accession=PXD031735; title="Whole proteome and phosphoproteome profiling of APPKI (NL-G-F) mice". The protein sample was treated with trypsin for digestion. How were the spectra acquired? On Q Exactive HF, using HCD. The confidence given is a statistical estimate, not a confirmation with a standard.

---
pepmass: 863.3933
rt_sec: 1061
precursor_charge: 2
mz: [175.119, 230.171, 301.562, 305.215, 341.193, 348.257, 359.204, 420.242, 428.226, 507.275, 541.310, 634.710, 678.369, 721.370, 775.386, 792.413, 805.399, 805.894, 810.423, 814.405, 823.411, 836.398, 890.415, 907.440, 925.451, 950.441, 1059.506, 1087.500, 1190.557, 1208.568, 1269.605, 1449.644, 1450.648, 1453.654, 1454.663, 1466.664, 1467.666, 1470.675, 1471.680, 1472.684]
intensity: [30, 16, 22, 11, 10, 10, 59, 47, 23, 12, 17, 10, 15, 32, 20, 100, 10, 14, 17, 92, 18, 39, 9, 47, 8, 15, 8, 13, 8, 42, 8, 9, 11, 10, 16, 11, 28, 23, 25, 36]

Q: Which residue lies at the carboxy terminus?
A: Arginine, written R.

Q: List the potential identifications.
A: [+304.2071]-DSVDDNHLS[+79.9663]PSR - firm, 99%

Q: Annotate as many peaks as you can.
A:
y1: 175.119
y3: 359.204
b1: 420.242
b2: 507.275
b4: 721.370
b5: 836.398
b6: 950.441
b7: 1087.500
y3-H2O: 341.193
y4-H3PO4: 428.226
y5-H3PO4: 541.310
y6-H3PO4: 678.369
y7-H3PO4: 792.413
y8-H3PO4: 907.440
y11-H3PO4: 1208.568
b9-H3PO4: 1269.605
a7: 1059.506
parent-H3PO4(2+): 814.405
cleaved tag: 305.215

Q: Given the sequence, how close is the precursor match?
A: Calculated m/z: 863.3919; error: +1.7 ppm.

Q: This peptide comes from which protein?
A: Potassium voltage-gated channel subfamily B member 2 (Kcnb2, A6H8H5), residues 480 to 491.

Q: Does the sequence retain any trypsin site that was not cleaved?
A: Missed cleavages: none.

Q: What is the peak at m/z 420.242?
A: At m/z 420.242 the ion is b1, which denotes the first residue (D), charge 1+.